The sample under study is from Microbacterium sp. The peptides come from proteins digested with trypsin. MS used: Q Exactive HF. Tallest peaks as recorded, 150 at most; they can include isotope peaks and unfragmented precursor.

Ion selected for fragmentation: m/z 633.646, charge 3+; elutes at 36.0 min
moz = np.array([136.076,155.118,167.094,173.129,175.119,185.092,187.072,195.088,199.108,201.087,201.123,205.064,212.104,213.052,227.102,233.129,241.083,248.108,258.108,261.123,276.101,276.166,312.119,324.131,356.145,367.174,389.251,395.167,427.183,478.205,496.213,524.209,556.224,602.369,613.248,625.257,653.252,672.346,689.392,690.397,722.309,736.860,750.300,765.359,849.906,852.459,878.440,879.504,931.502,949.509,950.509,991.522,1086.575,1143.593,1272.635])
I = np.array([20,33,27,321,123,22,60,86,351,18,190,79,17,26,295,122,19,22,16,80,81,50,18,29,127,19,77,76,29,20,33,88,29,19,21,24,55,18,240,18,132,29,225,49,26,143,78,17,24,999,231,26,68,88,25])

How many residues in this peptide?
Residues: 17.

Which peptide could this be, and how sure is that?
LSPEEAEGHPYSNVITR, 99%

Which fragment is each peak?
175.119 y1 | 276.166 y2 | 389.251 y3 | 602.369 y5 | 689.392 y6 | 852.459 y7 | 949.509 y8 | 1086.575 y9 | 1143.593 y10 | 1272.635 y11 | 672.346 y12^2 | 736.860 y13^2 | 849.906 y15^2 | 201.123 b2 | 931.502 y8-18 | 173.129 a2 | 167.094 internal GH-28 | 185.092 internal SP | 187.072 internal EG | 195.088 internal GH | 199.108 internal PE-28 | 201.087 internal EA | 227.102 internal PE | 233.129 internal PY-28 | 258.108 internal AEG | 261.123 internal PY | 324.131 internal EGH | 356.145 internal PEE | 395.167 internal AEGH | 427.183 internal PEEA | 556.224 internal PEEAE | 613.248 internal PEEAEG | 136.076 Imm-Y | 690.397 y6 iso1 | 950.509 y8 iso1